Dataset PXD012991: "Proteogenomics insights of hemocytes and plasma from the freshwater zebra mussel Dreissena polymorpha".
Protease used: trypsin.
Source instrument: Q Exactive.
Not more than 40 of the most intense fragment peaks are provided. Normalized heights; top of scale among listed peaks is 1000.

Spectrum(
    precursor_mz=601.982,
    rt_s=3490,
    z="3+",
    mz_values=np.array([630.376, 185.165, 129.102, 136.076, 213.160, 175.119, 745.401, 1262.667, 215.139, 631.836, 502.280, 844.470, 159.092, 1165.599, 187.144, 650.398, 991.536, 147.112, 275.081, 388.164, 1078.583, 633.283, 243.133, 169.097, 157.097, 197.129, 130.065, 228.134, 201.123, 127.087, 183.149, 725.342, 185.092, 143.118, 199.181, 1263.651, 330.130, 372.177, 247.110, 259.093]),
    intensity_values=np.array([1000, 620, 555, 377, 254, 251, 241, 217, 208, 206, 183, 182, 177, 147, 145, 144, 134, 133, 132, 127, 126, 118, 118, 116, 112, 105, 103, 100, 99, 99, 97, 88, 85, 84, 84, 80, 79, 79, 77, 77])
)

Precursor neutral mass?
In daltons, 1802.924, from (m/z − 1.00728) × 3.

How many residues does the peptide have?
Residues: 16.

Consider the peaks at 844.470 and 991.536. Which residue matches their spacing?
Delta = 147.066; match: phenylalanine (F) (residue mass 147.068).

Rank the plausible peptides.
VLEEAPSSFVDPVMRK
Confidence: very strong

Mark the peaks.
129.102 (y1-18), 147.112 (y1), 157.097 (internal-PS-28), 169.097 (internal-AP), 185.092 (internal-PS), 185.165 (a2), 197.129 (internal-PV), 213.160 (b2), 215.139 (internal-LE-28), 243.133 (internal-LE), 259.093 (internal-EE), 330.130 (internal-EEA), 372.177 (internal-LEE), 630.376 (y5), 631.836 (y11^2), 633.283 (internal-PSSFVD), 745.401 (y6), 844.470 (y7), 991.536 (y8), 1078.583 (y9), 1165.599 (y10), 1262.667 (y11)